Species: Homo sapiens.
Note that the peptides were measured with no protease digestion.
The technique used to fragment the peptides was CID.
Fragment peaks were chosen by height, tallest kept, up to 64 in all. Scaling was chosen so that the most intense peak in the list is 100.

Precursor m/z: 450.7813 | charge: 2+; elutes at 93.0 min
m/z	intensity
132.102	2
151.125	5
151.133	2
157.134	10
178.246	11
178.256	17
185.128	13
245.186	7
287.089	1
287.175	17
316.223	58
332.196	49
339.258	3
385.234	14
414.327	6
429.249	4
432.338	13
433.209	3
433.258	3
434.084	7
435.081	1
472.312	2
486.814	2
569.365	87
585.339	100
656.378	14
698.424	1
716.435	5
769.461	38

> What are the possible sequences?
ALFPGVALL [0.99]

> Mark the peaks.
| m/z | ion |
|---|---|
| 132.102 | y1 +L |
| 245.186 | y2 +L |
| 316.223 | y3 +A |
| 472.312 | y5 +GV |
| 569.365 | y6 +P |
| 716.435 | y7 +F |
| 185.128 | b2 +AL |
| 332.196 | b3 +F |
| 429.249 | b4 +P |
| 585.339 | b6 +GV |
| 656.378 | b7 +A |
| 769.461 | b8 +L |
| 157.134 | a2 |

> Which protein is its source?
Protein disulfide-isomerase A3 (PDIA3, P30101), residues 7 to 15.